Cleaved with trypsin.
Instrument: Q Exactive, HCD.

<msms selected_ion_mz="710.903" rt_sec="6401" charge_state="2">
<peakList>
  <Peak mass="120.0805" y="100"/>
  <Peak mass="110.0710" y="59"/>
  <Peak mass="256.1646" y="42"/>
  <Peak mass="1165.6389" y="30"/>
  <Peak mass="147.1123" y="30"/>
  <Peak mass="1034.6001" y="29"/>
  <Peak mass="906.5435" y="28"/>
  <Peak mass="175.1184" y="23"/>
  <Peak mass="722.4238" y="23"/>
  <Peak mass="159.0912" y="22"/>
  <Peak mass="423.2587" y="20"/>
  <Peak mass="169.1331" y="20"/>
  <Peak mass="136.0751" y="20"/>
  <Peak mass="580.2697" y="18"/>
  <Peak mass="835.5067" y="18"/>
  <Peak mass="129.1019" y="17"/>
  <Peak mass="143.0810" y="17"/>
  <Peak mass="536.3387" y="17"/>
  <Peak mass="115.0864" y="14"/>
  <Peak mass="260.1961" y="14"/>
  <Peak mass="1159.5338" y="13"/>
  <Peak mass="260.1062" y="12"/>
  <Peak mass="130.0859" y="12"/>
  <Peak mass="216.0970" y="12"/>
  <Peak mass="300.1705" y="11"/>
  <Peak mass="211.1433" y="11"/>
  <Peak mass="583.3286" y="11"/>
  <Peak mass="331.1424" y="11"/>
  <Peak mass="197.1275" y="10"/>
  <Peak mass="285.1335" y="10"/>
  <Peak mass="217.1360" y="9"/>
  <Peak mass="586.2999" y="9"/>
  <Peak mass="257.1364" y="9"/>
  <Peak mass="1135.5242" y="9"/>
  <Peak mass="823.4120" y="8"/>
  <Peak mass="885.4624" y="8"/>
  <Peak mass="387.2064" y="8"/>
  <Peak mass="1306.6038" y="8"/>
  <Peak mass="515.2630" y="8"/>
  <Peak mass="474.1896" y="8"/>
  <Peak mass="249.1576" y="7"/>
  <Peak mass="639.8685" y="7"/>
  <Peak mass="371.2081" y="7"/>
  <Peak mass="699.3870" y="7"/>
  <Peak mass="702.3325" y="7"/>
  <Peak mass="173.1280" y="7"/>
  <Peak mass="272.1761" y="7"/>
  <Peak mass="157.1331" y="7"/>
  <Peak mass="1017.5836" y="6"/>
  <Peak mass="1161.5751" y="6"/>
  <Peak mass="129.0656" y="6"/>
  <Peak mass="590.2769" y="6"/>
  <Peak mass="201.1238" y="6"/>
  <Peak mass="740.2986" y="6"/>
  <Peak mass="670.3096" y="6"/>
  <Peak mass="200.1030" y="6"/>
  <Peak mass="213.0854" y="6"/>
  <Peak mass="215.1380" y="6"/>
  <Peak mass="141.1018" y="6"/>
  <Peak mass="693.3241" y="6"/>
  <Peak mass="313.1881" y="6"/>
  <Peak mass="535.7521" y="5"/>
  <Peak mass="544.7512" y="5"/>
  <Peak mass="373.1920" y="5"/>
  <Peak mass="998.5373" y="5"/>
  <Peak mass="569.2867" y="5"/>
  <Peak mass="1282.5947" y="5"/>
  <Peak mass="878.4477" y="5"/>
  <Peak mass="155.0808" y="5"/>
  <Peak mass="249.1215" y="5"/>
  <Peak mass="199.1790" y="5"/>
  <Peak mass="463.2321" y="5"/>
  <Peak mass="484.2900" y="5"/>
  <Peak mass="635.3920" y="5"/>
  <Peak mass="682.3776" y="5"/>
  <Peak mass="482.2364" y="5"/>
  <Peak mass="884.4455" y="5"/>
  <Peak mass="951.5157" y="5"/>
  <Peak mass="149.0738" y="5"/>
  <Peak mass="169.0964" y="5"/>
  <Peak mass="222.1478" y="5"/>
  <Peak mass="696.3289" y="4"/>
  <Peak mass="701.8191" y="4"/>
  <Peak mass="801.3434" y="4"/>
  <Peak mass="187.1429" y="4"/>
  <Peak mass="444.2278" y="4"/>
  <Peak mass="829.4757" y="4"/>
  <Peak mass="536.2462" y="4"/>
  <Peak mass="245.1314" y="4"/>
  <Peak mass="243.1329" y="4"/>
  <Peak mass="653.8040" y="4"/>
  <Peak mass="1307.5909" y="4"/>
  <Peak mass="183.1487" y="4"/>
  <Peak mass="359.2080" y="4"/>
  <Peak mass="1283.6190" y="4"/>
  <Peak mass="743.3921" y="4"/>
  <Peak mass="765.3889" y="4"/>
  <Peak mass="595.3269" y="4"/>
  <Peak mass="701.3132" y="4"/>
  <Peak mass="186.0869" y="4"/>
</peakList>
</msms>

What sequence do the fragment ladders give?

Charge 2+ and m/z 710.903 put the neutral mass of the precursor at 1419.791 Da.

y fragments, read from the C-terminus, starting with one water and one proton (19.018):
y1 147.1123: +128.0945 = K
y2 260.1961: +113.0838 = L/I
y3 423.2587: +163.0626 = Y
y4 536.3387: +113.0800 = L/I
y5 722.4238: +186.0851 = W
y6 835.5067: +113.0829 = L/I
y7 906.5435: +71.0368 = A
y8 1034.6001: +128.0566 = Q
y9 1165.6389: +131.0388 = M
From the end of the y ladder to the whole peptide (MH+): 255.16 = perhaps R + V (order unknown)

From the N-terminus, the b series, with one proton (1.007) as its origin:
b2 143.0810: +142.0737 = maybe A + A
b3 256.1646: +113.0836 = L/I
b4 387.2064: +131.0418 = M
b5 515.2630: +128.0566 = Q
b6 586.2999: +71.0369 = A
b7 699.3870: +113.0871 = L/I
b8 885.4624: +186.0754 = W
b9 998.5373: +113.0749 = L/I
(MH+ - H2O) less the final b ion: 404.25 = a stretch of undetermined residues

Sequence with mass gaps: [142.0737 Da]LMQALWLYLK. Read L as L or I.

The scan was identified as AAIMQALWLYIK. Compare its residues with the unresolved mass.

142.0737 Da is AA, whose residues add up to 142.074.
Calculated mass 1419.795 Da; observed 1419.791 Da.

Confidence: very high
Peak annotations: a2 (115.0864); y1-H2O (129.1019); y1-NH3 (130.0859); imm(Y) (136.0751); b2 (143.0810); y1 (147.1123); imm(W) (159.0912); b3 (256.1646); y2 (260.1961); internal QAL (313.1881); internal MQA (331.1424); a4 (359.2080); internal ALW (371.2081); internal IMQ (373.1920); b4 (387.2064); y3 (423.2587); internal AIMQ (444.2278); internal WLY (463.2321); internal ALWL (484.2900); b5 (515.2630); y4 (536.3387); y9++ (583.3286); b6 (586.2999); y10++ (639.8685); b7 (699.3870); y5 (722.4238); y6 (835.5067); b8 (885.4624); y7 (906.5435); b9 (998.5373); y8 (1034.6001); y9 (1165.6389)